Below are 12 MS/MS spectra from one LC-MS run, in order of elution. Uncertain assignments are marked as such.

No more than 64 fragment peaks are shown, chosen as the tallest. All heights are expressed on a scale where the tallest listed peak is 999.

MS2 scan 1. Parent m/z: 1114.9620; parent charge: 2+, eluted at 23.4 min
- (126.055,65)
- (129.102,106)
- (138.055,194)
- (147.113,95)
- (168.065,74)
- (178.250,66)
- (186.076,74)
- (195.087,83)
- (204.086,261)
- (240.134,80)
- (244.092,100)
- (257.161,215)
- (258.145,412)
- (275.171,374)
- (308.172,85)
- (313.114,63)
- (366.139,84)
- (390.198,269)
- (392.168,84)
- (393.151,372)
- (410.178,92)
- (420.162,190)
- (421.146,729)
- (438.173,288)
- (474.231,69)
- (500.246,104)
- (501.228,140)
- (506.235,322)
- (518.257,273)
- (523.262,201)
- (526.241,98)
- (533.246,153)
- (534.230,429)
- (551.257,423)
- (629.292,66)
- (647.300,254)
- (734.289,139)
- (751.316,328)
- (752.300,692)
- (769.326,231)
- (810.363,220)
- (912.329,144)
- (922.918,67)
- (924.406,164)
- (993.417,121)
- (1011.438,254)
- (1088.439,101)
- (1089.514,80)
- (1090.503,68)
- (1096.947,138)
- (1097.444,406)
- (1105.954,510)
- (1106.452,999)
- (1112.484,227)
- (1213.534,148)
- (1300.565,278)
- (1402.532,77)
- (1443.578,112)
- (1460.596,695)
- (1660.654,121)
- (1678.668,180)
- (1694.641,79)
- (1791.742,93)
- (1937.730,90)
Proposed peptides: {"QDGHLW(+31.99)C(+57.02)STTSNYEQDQK": "fairly confident"}
Mods: dioxidation on W6 and carbamidomethylation on C7
Cleavages seen: 15 of 17
Ion assignments: y1 147.113; y2 275.171; y3 390.198; y4 518.257; y5 647.300; y6 810.363; y7 924.406; y8 1011.438; y9 1112.484; y10 1213.534; y11 1300.565; y12 1460.596; y13 1678.668; y14 1791.742; y16²⁺ 993.417; b2 244.092; b4 438.173; b5 551.257; b6 769.326; y1-H2O 129.102; y2-H2O 257.161; y2-NH3 258.145; y4-H2O 500.246; y4-NH3 501.228; y5-H2O 629.292; y12-NH3 1443.578; y13-H2O 1660.654; b4-H2O 420.162; b4-NH3 421.146; b5-H2O 533.246; b5-NH3 534.230; b6-H2O 751.316; b6-NH3 752.300; b7-NH3 912.329; b12-NH3 1402.532; b14-NH3 1694.641; b16-NH3 1937.730; a4 410.178; a5 523.262; precursor-H2O²⁺ 1105.954; precursor-NH3²⁺ 1106.452; internal GH 195.087; internal GHL 308.172; internal GHLW(+31.99) 526.241

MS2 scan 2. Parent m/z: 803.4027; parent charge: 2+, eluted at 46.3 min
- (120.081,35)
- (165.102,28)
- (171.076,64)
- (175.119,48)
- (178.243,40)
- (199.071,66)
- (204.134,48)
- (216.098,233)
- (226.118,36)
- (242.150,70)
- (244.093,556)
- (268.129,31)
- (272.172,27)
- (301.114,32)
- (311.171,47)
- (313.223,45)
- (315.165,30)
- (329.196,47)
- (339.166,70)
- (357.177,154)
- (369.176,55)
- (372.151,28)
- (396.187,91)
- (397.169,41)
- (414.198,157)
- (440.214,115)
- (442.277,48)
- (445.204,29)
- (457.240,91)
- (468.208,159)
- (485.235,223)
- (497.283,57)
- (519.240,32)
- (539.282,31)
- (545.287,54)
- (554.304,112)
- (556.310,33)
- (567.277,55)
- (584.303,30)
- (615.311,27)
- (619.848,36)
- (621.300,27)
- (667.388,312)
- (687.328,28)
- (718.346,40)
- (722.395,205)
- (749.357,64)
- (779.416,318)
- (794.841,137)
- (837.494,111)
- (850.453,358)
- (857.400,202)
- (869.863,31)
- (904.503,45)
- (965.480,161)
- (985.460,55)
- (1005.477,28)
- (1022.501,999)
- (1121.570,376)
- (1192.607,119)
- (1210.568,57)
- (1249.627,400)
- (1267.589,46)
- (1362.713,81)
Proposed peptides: no peptide assigned

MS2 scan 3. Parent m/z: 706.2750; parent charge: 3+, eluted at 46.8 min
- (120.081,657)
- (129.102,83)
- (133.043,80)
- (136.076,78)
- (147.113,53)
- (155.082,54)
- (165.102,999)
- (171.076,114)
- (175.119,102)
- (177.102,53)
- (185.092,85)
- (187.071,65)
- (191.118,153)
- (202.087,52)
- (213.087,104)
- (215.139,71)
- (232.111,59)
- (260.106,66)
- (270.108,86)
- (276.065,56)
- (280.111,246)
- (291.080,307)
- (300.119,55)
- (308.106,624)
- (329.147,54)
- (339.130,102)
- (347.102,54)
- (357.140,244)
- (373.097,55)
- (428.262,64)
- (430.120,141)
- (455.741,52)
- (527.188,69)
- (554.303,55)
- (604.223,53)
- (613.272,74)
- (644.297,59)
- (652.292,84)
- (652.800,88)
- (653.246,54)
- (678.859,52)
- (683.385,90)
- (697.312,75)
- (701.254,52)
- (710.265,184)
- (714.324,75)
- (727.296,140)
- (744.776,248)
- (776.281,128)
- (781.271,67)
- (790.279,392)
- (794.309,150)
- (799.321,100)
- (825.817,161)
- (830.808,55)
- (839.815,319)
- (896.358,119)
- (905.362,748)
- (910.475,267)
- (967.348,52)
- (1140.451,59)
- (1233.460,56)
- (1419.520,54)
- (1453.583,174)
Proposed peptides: {"FC(+57.02)PDGSPSEC(+57.02)HEHADC(+57.02)VL": "fairly confident"}
Mods: carbamidomethylation on C2, carbamidomethylation on C10 and carbamidomethylation on C16
Cleavages seen: 5 of 17
Cleavage: one end was not made by the enzyme
Ion assignments: y6 714.324; y9 1140.451; y12 1453.583; y12²⁺ 727.296; y14²⁺ 799.321; y16²⁺ 905.362; b2 308.106; y16-H2O²⁺ 896.358; a2 280.111; internal PDG 270.108; internal GSPS 329.147; internal ADC(+57.02) 347.102; internal PDGS 357.140; imm F 120.081; imm C(cam) 133.043

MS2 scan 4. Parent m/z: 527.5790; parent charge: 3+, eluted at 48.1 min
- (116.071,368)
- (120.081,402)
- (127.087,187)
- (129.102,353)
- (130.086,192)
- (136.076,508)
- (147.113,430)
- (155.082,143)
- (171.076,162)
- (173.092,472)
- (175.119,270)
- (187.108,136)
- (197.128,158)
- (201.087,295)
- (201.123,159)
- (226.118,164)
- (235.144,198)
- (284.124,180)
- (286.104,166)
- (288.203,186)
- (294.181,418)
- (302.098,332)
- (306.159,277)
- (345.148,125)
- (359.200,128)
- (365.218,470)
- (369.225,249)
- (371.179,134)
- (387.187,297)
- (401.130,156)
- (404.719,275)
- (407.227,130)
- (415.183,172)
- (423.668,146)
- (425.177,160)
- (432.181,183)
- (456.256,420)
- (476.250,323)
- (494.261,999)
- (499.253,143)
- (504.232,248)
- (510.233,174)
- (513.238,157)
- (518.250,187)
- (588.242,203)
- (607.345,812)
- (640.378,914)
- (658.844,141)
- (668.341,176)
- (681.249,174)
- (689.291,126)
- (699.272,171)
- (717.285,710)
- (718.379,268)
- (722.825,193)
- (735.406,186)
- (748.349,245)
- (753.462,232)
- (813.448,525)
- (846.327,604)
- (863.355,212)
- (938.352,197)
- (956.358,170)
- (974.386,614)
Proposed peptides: {"TEH(+57.02)YEEQIEAFK": "tentative", "(+57.02)-TEHYEEQIEAFK": "doubtful", "TE(+57.02)HYEEQIEAFK": "doubtful"}
The site of the modification is ambiguous.
Ion assignments (best match): y1 147.113; y2 294.181; y3 365.218; y4 494.261; y5 607.345; y6 735.406; b3 425.177; b4 588.242; b5 717.285; b6 846.327; b6²⁺ 423.668; b7 974.386; y1-H2O 129.102; y1-NH3 130.086; y4-H2O 476.250; y6-NH3 718.379; y6-H2O²⁺ 359.200; b5-H2O 699.272; a5 689.291; internal EA-CO 173.092; internal EA 201.087; imm F 120.081; imm Y 136.076

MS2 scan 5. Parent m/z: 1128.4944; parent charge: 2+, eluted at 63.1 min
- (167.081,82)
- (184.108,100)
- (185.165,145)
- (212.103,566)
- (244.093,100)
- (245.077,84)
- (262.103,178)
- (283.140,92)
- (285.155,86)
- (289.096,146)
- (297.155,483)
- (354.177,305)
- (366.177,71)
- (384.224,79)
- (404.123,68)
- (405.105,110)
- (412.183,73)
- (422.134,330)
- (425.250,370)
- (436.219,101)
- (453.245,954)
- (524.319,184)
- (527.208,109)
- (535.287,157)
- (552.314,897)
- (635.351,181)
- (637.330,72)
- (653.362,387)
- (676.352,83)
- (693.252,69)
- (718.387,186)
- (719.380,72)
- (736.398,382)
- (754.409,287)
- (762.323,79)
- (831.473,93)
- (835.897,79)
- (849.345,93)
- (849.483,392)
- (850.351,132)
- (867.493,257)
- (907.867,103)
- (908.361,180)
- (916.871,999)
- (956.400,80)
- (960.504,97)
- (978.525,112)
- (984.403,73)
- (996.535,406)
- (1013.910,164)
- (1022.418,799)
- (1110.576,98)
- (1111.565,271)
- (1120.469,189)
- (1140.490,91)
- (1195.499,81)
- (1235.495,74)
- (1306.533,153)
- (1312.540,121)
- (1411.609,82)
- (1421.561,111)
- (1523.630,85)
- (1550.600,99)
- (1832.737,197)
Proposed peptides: {"LVPNPGQEDADRDGVGDVC(+57.02)QD": "confident"}
Mods: carbamidomethylation on C19
Cleavages seen: 11 of 20
Cleavage: one end was not made by the enzyme
Ion assignments: y2 262.103; y3 422.134; y6 693.252; y8 849.345; y10 1120.469; y11 1235.495; y12 1306.533; y13 1421.561; y14 1550.600; y17 1832.737; y17²⁺ 916.871; y19²⁺ 1022.418; y2-H2O 244.093; y2-NH3 245.077; y3-H2O 404.123; y3-NH3 405.105; y17-H2O²⁺ 907.867; y17-NH3²⁺ 908.361; y19-NH3²⁺ 1013.910; a2 185.165; internal PGQ 283.140; internal PNPG 366.177; internal PGQE 412.183; internal PGQED 527.208

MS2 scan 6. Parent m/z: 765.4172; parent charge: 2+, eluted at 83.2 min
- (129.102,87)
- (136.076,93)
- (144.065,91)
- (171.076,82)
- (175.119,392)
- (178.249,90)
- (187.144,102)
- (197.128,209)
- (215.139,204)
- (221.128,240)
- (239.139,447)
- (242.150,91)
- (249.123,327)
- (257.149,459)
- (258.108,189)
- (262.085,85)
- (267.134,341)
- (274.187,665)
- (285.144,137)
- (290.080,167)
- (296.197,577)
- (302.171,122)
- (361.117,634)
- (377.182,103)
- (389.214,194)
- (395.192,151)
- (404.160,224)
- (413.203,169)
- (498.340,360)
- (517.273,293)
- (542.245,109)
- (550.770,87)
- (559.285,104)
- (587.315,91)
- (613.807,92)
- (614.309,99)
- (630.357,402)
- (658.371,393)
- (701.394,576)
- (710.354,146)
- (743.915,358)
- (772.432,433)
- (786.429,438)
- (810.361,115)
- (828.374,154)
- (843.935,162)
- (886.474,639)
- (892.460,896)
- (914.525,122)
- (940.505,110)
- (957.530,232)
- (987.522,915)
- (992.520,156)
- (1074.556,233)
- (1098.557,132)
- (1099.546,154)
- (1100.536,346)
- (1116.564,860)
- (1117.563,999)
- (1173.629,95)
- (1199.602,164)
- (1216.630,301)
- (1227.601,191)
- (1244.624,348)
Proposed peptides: {"LTVVC(+57.02)K(+43.01)QC(+57.02)PLLR": "fairly confident"}
Mods: carbamidomethylation on C5, carbamylation on K6 and carbamidomethylation on C8
Cleavages seen: 8 of 11
Ion assignments: y1 175.119; y4 498.340; y5 658.371; y6 786.429; y7 957.530; y8 1117.563; y8²⁺ 559.285; y9 1216.630; b2 215.139; y7-NH3 940.505; y8-NH3 1100.536; y8-NH3²⁺ 550.770; y9-NH3 1199.602; b2-H2O 197.128; b3-H2O 296.197; a2 187.144

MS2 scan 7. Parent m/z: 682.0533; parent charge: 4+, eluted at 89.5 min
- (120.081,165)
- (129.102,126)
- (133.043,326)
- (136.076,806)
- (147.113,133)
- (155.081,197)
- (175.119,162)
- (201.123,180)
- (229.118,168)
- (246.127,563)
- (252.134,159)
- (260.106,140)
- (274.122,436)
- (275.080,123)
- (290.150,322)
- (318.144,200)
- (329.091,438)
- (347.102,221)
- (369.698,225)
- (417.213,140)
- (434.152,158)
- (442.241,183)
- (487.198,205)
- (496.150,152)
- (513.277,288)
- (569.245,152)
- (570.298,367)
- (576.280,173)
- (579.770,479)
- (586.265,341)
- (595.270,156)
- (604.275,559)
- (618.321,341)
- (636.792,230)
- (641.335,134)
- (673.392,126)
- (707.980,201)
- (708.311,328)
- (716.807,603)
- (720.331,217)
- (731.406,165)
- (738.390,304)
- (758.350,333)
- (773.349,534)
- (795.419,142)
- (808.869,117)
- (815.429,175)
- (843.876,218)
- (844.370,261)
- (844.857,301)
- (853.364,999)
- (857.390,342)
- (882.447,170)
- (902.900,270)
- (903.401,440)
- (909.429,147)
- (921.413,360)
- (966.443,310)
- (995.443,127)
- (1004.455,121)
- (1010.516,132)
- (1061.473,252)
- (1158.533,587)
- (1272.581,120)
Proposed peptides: no reliable match

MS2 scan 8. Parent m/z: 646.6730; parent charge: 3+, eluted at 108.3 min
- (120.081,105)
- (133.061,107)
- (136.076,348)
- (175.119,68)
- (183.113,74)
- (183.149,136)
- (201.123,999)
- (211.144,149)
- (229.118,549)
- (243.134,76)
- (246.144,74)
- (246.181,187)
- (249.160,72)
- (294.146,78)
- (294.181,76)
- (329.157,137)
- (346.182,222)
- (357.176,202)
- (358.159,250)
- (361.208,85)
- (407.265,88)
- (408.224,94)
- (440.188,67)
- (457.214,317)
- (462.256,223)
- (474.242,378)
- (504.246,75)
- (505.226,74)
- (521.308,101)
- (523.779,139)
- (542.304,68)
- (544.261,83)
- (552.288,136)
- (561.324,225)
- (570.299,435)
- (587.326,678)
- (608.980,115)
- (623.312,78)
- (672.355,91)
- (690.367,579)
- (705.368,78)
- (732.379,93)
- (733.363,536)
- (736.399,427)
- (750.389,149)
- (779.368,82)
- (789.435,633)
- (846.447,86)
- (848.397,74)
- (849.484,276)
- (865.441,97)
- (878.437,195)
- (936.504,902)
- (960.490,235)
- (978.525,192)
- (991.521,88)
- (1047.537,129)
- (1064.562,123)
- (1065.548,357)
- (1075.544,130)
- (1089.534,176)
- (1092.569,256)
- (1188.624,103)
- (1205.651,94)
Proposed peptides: no confident match

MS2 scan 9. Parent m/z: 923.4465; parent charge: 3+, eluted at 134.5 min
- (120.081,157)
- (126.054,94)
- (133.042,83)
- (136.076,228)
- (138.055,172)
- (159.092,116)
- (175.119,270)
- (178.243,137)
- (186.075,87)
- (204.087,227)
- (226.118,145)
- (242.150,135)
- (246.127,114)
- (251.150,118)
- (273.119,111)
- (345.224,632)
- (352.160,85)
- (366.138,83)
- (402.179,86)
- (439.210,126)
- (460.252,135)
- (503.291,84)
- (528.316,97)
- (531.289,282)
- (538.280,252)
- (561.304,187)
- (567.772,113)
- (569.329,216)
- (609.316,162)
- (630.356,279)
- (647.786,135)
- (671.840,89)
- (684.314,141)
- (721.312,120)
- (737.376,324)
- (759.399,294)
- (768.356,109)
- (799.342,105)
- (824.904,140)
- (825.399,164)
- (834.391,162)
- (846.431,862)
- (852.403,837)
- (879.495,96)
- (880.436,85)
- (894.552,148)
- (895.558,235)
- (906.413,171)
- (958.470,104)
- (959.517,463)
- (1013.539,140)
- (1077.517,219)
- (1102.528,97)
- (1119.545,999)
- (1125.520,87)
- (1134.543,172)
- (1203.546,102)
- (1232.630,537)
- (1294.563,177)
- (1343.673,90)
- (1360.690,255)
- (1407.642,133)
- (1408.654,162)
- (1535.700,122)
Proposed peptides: {"HLGMVAQDPQGC(+57.02)LQLC(+57.02)LSEVAN(+0.98)GLR picked at isotope +1": "fairly confident"}
Mods: carbamidomethylation on C12, carbamidomethylation on C16 and deamidation on N22
Cleavages seen: 20 of 24
Ion assignments: y1 175.119; y3 345.224; y4 460.252; y5 531.289; y6 630.356; y7 759.399; y8 846.431; y9 959.517; y10 1119.545; y11 1232.630; y12 1360.690; y17²⁺ 958.470; b2 251.150; b4 439.210; b5 538.280; b6 609.316; b7 737.376; b8 852.403; b10 1077.517; b11 1134.543; b11²⁺ 567.772; b12 1294.563; b12²⁺ 647.786; b13 1407.642; b14 1535.700; b14²⁺ 768.356; b15²⁺ 824.904; y10-NH3 1102.528; y12-NH3 1343.673; y12-H2O²⁺ 671.840; b8-H2O 834.391; b22-NH3²⁺ 1203.546; internal PQ 226.118; internal LQ 242.150; internal C(+57.02)LQ 402.179; internal PQGC(+57.02)LQ 684.314; imm C(cam) 133.042; b15²⁺ isotope 825.399; b13 isotope 1408.654

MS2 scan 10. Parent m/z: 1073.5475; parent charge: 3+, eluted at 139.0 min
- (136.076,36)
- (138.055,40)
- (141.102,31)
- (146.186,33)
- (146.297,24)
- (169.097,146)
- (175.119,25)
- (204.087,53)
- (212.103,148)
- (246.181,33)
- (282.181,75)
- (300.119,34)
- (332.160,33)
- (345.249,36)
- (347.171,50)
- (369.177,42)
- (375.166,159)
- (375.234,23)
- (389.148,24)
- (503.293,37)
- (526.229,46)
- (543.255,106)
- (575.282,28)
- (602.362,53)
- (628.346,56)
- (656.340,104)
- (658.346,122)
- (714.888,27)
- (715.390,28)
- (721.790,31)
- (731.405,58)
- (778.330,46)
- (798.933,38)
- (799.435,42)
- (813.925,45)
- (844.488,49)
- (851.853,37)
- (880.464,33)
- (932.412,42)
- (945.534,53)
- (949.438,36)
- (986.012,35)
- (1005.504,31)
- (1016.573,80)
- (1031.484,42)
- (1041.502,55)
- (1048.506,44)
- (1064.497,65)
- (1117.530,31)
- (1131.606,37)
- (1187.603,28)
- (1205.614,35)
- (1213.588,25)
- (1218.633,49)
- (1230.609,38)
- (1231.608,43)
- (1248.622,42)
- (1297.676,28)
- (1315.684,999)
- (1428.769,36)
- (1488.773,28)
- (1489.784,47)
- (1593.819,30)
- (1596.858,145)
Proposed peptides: {"VNSAYQDK(+43.01)VSLPNYPAIPSDATLEVQSLR": "fairly confident"}
Mods: carbamylation on K8
Cleavages seen: 18 of 28
Ion assignments: y1 175.119; y3 375.234; y4 503.293; y5 602.362; y6 731.405; y7 844.488; y8 945.534; y9 1016.573; y10 1131.606; y11 1218.633; y12 1315.684; y12²⁺ 658.346; y13 1428.769; y13²⁺ 714.888; y15 1596.858; y15²⁺ 798.933; y16²⁺ 880.464; y18²⁺ 986.012; b7 778.330; b8 949.438; b9 1048.506; b11 1248.622; y12-H2O 1297.676; b8-NH3 932.412; b9-NH3 1031.484; b10-H2O 1117.530; b11-H2O 1230.609; internal PA-CO 141.102; internal PA 169.097; internal PN 212.103; internal PAI 282.181; internal PSD 300.119; internal YPA 332.160; internal PNY 375.166; internal PNYPA 543.255; internal PNYPAI 656.340; imm Y 136.076; y13²⁺ isotope 715.390; y15²⁺ isotope 799.435; b11-H2O isotope 1231.608

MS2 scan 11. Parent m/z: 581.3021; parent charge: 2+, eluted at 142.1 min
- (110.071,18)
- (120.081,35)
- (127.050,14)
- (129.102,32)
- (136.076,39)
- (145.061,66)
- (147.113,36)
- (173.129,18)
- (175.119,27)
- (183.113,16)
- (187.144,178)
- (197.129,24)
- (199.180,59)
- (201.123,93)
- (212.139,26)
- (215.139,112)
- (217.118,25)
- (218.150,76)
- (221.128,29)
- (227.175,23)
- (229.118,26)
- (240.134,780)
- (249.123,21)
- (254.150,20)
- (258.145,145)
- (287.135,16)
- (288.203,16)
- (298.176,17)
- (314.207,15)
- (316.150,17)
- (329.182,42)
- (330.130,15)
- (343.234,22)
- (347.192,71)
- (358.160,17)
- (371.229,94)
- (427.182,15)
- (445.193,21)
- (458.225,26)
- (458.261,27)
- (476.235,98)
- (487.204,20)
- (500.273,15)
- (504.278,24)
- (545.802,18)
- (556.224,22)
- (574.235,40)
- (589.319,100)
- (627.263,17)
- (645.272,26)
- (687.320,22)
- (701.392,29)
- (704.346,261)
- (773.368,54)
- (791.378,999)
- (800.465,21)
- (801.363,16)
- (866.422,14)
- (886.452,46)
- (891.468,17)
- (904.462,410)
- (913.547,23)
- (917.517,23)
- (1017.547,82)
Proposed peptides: no confident match

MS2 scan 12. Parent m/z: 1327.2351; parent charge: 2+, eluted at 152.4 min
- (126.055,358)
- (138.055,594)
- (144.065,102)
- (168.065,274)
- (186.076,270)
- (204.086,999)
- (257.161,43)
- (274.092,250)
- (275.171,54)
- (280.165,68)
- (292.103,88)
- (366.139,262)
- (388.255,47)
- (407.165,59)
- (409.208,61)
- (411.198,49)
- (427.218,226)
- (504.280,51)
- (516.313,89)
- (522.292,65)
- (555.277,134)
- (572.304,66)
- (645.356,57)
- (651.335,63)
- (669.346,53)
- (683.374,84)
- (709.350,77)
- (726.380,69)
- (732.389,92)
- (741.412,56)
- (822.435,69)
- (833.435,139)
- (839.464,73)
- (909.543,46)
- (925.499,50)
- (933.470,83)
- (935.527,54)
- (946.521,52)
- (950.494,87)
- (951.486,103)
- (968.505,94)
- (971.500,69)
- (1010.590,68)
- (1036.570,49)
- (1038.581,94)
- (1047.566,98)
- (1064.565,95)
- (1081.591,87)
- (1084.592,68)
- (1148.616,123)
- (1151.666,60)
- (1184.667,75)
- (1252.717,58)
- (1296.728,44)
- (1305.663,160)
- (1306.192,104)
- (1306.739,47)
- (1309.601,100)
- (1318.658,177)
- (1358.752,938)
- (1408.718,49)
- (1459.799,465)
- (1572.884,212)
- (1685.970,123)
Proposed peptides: {"ELPSLEQK(+43.01)LLTPITTLTSEQIQK": "fairly confident"}
Mods: carbamylation on K8
Cleavages seen: 15 of 22
Ion assignments: y2 275.171; y3 388.255; y4 516.313; y5 645.356; y6 732.389; y7 833.435; y8 946.521; y9 1047.566; y10 1148.616; y12 1358.752; y13 1459.799; y14 1572.884; y15 1685.970; b4 427.218; b6 669.346; b8 968.505; b9 1081.591; y2-H2O 257.161; b4-H2O 409.208; b5-H2O 522.292; b6-H2O 651.335; b8-H2O 950.494; b8-NH3 951.486; b9-NH3 1064.565; internal PSLEQ 555.277; internal PSLEQK(+43.01) 726.380

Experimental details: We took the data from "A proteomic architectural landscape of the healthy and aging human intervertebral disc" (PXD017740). In terms of species, the sample is from Homo sapiens. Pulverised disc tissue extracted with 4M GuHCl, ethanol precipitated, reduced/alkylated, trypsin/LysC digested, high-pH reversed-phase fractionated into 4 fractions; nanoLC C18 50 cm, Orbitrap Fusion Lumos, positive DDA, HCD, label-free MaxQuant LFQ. Conditions of this sample: material: intervertebral disc; extract: 4M guanidine hydrochloride extract, tryptic peptides; fraction: high pH reversed-phase fraction 2. Digest: trypsin. Recorded with HCD fragmentation (instrument: Orbitrap Fusion Lumos).